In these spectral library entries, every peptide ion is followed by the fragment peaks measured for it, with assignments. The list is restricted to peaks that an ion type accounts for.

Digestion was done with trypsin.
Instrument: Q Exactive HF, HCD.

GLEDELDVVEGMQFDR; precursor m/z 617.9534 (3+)
143.118 79 a2; 171.113 35 b2; 175.119 68 y1; 290.146 11 y2; 317.128 9 int. GMQ; 358.162 12 int. LED; 437.215 41 y3; 473.188 10 int. DELD;
544.225 9 b5; 548.246 14 y4-17; 565.273 38 y4; 696.313 19 y5; 753.335 100 y6; 772.336 14 b7; 864.364 15 y7-18; 871.403 18 b8;
882.377 82 y7; 981.445 24 y8; 1195.536 10 y10
Reliability: confident

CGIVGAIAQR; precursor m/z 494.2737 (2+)
72.081 59 V immonium; 84.045 12 Q-17 immonium; 86.097 100 L/I immonium; 101.072 2 Q immonium; 129.102 8 int. VG-28; 157.097 3 int. VG; 161.038 1 b2; 175.119 22 y1;
185.165 13 int. IV-28; 213.160 6 int. IV; 246.127 6 a3; 274.122 27 b3; 286.151 2 y2-17; 374.215 8 y3; 487.299 10 y4; 558.335 10 y5;
615.357 56 y6; 714.425 25 y7
Reliability: confident